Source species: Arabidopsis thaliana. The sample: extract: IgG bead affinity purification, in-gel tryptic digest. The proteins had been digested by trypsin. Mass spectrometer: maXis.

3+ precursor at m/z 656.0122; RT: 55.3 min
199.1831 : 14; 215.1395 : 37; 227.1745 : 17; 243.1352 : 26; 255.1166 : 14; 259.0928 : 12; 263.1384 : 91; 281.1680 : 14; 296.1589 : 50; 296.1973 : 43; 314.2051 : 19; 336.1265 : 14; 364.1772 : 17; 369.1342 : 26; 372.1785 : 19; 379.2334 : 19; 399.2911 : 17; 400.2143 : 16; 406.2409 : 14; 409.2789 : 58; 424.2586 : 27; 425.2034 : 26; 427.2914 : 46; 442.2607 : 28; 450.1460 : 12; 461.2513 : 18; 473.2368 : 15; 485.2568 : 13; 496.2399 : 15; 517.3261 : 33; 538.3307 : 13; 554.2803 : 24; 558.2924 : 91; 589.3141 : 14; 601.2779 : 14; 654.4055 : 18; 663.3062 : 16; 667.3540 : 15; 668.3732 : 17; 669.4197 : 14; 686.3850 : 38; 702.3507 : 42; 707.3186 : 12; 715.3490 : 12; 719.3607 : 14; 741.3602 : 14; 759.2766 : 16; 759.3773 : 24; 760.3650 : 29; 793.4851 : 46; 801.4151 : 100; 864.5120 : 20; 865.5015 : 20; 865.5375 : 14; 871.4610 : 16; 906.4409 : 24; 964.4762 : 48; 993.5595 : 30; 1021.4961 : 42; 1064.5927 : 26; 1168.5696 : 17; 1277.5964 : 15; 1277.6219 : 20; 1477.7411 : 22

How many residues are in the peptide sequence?
17 residues.

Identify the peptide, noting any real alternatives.
IISIIEEFGYDKPPTPF (confident, 99%)

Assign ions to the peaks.
199.1831: a2 | 227.1745: b2 | 263.1384: y2 | 296.1589: int(PPT) | 296.1973: b3-18 | 314.2051: b3 | 372.1785: int(IEE) | 409.2789: b4-18 | 427.2914: b4 | 485.2568: int(IIEE) | 558.2924: y5 | 668.3732: y6-18 | 669.4197: b6 | 686.3850: y6 | 801.4151: y7 | 964.4762: y8 | 1021.4961: y9 | 1168.5696: y10